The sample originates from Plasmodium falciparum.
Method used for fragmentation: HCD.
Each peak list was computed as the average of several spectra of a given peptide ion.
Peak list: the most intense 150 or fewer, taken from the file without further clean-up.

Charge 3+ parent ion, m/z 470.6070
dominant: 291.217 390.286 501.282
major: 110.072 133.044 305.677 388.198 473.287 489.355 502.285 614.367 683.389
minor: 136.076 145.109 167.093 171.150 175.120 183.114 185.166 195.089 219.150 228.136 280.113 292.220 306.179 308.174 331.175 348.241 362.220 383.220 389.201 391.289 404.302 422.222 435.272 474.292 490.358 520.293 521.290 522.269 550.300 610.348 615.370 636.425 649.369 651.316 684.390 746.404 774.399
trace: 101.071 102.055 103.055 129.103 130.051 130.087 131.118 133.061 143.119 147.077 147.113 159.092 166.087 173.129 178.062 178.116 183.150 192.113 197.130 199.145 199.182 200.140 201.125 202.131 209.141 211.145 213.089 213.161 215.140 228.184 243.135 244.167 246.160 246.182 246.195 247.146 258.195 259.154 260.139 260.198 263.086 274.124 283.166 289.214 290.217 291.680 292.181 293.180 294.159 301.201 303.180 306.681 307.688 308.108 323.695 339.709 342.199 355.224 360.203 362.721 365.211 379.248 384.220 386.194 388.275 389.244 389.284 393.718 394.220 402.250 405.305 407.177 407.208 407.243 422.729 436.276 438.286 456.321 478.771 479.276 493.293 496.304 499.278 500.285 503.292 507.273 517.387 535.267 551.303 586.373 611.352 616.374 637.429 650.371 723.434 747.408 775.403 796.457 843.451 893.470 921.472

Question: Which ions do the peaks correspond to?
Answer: [(102.06, "imm(E)"), (133.04, "imm(C(cam))"), (145.11, "intact tag"), (171.15, "internal VV-CO"), (199.15, "internal VV"), (202.13, "b1+"), (219.15, "internal FV-CO"), (247.15, "internal FV"), (274.12, "internal LC[Carbamidomethyl]"), (280.11, "internal C[Carbamidomethyl]F-CO"), (291.22, "y1+"), (292.22, "y1+ isotope"), (303.18, "a2+"), (308.11, "internal C[Carbamidomethyl]F"), (331.18, "b2+"), (360.20, "a3+"), (388.20, "b3+"), (389.20, "b3+ isotope"), (390.29, "y2+"), (391.29, "y2+ isotope"), (407.18, "internal C[Carbamidomethyl]FV"), (473.29, "a4+"), (474.29, "a4+ isotope"), (489.36, "y3+"), (490.36, "y3+ isotope"), (501.28, "b4+"), (502.29, "b4+ isotope"), (503.29, "b4+ 2nd isotope"), (586.37, "a5+"), (614.37, "b5+"), (615.37, "b5+ isotope"), (616.37, "b5+ 2nd isotope"), (636.43, "y4+"), (637.43, "y4+ isotope"), (746.40, "a6+"), (747.41, "a6+ isotope"), (774.40, "b6+"), (775.40, "b6+ isotope"), (796.46, "y5+"), (893.47, "a7+"), (921.47, "b7+")]

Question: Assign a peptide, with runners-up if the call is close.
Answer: [iTRAQ4plex]-GEGILC[Carbamidomethyl]FVVK[iTRAQ4plex] [99%]

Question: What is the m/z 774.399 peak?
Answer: m/z 774.399 is b6+: the first 6 residues (GEGILC), charge 1+.